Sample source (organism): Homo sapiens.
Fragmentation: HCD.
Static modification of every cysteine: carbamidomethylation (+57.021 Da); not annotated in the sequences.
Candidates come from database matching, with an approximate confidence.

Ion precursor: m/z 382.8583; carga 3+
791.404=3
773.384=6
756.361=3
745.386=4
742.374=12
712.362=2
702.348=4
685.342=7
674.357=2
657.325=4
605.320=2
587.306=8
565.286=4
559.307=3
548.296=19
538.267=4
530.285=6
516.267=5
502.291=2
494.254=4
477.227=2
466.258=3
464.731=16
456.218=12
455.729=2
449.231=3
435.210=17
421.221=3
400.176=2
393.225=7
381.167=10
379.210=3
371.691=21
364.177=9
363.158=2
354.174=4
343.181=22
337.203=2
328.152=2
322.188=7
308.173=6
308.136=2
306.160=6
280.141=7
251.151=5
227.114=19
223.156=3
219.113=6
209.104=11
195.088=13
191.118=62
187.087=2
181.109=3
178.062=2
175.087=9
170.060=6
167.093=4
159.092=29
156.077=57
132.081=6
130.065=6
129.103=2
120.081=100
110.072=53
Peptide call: AFWGHLAHAH
Estimated confidence: 99%
Lower-ranked matches: none
Species: Homo sapiens; Neutral mass: 1145.553 Da
Interpreted peaks:
110.072: imm H
120.081: imm F
156.077: y1
159.092: imm W
167.093: GH-CO internal
191.118: a2
195.088: GH internal
209.104: y2-H2O
219.113: b2
223.156: HL-CO internal
227.114: y2
251.151: HL internal
280.141: AHA internal
308.173: GHL internal
322.188: HLA internal
343.181: y6++
364.177: y3
371.691: y7++
379.210: GHLA internal
381.167: WGH internal
393.225: LAHA internal
435.210: y4
464.731: y8++
494.254: WGHL internal
538.267: y9++
548.296: y5
712.362: b6
742.374: y7